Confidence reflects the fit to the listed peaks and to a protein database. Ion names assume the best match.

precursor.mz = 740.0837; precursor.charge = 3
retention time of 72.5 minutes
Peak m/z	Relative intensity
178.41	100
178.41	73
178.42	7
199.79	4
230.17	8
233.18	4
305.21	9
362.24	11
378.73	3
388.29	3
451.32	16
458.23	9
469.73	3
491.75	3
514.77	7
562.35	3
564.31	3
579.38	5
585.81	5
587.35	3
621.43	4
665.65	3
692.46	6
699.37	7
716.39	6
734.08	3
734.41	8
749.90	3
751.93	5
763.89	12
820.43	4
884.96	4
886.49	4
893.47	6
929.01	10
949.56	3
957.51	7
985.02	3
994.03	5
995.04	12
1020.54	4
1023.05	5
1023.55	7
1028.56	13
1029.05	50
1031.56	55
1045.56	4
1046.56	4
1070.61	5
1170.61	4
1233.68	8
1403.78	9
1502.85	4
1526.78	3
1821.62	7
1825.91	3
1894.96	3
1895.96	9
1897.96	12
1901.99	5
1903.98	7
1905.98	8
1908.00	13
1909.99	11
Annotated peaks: 451.32 [y1], 579.38 [y2], 692.46 [y3], 1070.61 [y6], 1233.68 [y7], 1403.78 [y9], 1502.85 [y10], 751.93 [y10(2+)], 929.01 [y13(2+)], 362.24 [b1], 587.35 [b3], 716.39 [b4], 886.49 [b6], 1526.78 [b11], 562.35 [y2-17], 734.08 [prec-18(3+)], 734.41 [prec-17(3+)], 305.21 [cleaved tag]
Rank 1: (+304.21)-GPQEVAVYVQELQK(+304.21) plus a sodium ion in place of a proton (+21.982 Da), site not determined (90%)
Species: Homo sapiens

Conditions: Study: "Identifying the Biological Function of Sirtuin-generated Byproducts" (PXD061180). The sample originates from Homo sapiens. Cleaved with trypsin. Mass spectrometer Orbitrap Fusion Lumos, fragmentation HCD.